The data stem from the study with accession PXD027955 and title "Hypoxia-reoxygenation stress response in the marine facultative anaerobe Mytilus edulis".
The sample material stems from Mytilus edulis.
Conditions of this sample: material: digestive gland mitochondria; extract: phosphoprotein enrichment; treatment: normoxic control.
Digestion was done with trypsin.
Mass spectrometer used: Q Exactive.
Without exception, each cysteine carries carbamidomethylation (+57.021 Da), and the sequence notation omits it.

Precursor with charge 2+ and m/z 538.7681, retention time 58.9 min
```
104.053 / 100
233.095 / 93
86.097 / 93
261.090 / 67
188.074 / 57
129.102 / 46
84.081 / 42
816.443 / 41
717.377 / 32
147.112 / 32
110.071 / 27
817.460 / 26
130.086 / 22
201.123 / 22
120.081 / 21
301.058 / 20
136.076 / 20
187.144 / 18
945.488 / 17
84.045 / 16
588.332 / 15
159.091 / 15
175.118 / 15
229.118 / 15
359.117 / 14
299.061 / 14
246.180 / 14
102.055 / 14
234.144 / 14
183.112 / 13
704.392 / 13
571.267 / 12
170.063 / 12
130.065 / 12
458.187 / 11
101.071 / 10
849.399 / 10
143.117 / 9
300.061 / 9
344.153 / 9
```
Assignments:
- 84.045: immonium E-H2O
- 84.081: immonium K-NH3
- 86.097: immonium L/I
- 102.055: immonium E
- 104.053: immonium M
- 129.102: y1-H2O
- 130.086: y1-NH3
- 147.112: y1
- 201.123: internal EV-CO
- 229.118: internal EV
- 233.095: a2
- 246.180: y2
- 261.090: b2
- 359.117: internal EDN
- 458.187: internal VEDN
- 588.332: y5
- 717.377: y6
- 816.443: y7
- 945.488: y8
Shortlist:
1) MEVEDNIVK (confidence 99%)
PTMs: none | Chemical formula: C45H77N11O17S | Calculated mass: 1075.5220 Da | Cleavages seen: 6 of 8 | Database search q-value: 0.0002 | Precursor neutral mass: 1075.522 Da